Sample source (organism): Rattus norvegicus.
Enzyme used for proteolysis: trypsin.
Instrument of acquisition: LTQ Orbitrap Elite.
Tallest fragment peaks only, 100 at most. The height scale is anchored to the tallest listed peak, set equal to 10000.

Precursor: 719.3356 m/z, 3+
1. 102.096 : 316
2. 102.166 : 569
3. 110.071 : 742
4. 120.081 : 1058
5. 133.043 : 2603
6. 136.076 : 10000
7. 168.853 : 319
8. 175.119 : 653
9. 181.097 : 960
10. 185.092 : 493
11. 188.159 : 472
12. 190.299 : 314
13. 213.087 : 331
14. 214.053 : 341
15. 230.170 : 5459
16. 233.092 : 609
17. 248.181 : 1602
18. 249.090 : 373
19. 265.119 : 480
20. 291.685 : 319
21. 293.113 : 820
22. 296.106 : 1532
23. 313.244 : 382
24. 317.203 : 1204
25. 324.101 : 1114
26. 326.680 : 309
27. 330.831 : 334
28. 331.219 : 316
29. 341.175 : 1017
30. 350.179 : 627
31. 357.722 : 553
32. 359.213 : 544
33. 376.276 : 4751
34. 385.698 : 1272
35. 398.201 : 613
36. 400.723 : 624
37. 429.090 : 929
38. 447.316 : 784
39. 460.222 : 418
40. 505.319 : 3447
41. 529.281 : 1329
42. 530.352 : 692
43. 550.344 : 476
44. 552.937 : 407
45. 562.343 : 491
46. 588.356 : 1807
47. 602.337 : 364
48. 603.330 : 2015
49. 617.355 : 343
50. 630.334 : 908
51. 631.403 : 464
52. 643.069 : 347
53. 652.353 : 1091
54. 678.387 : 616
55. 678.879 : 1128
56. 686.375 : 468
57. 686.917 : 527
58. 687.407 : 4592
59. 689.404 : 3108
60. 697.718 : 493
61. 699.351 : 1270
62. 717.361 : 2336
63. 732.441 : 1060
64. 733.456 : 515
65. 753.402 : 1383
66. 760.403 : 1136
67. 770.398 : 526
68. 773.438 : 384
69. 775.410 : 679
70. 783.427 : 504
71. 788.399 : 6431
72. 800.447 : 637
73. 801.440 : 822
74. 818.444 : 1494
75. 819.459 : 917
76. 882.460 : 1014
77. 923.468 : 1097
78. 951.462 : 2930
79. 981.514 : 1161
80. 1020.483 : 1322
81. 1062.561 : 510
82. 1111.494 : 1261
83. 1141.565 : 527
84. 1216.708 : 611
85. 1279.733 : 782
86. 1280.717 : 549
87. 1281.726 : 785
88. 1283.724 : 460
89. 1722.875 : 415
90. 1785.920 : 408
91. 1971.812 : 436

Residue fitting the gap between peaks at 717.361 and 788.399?
With a residue mass of 71.037, alanine (A) matches the gap of 71.038.

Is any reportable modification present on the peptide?
Yes, list a TMT 6/10/11-plex tag on the N-terminus, carbamidomethylation on C8, oxidation on M12 and a TMT 6/10/11-plex tag on K14.

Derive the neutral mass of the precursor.
2154.985 Da, i.e. (m/z − 1.00728) × 3.

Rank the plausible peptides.
(+229.16)-SPDTSAYC(+57.02)YETM(+15.99)EK(+229.16) (high)

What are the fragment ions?
m/z 133.04: C(cam) immonium
m/z 136.08: Y immonium
m/z 230.17: intact tag
m/z 317.20: b1
m/z 326.68: y3++
m/z 376.28: y1
m/z 505.32: y2
m/z 529.28: b3
m/z 588.36: y3-CH4SO
m/z 602.34: a4
m/z 630.33: b4
m/z 652.35: y3
m/z 689.40: y4-CH4SO
m/z 699.35: b5-H2O
m/z 717.36: b5
m/z 753.40: y4
m/z 760.40: a6
m/z 788.40: b6
m/z 818.44: y5-CH4SO
m/z 923.47: a7
m/z 951.46: b7
m/z 981.51: y6-CH4SO
m/z 1111.49: b8